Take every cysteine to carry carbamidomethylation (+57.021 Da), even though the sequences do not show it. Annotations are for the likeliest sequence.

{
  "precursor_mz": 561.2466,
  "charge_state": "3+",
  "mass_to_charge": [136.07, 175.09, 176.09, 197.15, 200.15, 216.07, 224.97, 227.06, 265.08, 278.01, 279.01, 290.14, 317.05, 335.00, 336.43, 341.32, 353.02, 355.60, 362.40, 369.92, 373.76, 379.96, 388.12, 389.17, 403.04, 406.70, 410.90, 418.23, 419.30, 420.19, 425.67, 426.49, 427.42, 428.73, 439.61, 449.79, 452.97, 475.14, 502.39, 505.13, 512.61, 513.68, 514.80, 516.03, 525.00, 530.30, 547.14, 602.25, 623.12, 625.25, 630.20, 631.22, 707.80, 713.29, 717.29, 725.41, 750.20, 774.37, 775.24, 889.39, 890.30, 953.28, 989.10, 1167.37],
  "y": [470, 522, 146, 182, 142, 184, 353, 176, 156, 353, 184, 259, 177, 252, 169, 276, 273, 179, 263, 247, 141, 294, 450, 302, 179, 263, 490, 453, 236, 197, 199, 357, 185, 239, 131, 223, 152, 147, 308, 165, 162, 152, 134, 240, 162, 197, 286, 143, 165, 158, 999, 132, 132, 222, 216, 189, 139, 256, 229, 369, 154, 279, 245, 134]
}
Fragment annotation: y1 +R at 175.09, y2 +D at 290.14, y3 +K at 418.23, y4 +E at 547.14, y8 at 953.28, b2 +HS at 224.97, b3 +Q at 353.02, b4 +Y at 516.03, b5 +N at 630.20, b3-H2O at 335.00, imm. Y at 136.07, b5+i at 631.22
Match: HSQYNVDGSM[Oxidation]EKDR
Match confidence: 99%
Runners-up: n/a
Mods: oxidation on M10 | Precursor error: +1.1 ppm | Share of listed intensity explained: 29% | Bond coverage: 9 of 13 | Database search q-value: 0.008 | Protein: Serine/threonine-protein phosphatase PGAM5, mitochondrial (Pgam5, Q562B5) | Precursor neutral mass: 1680.718 Da | Stretches of unproven order: H1-S2, D7-M10

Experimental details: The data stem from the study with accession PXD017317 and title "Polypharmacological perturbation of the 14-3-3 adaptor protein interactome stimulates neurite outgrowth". Sample source (organism): Rattus norvegicus. Recorded for this sample: material: cortical neuron lysate; time: 7 days in vitro; extract: GST-14-3-3 epsilon pull-down. Enzyme used for proteolysis: trypsin. Instrument for these spectra: Orbitrap Fusion. Expect fragment mass errors of up to 0.5 m/z.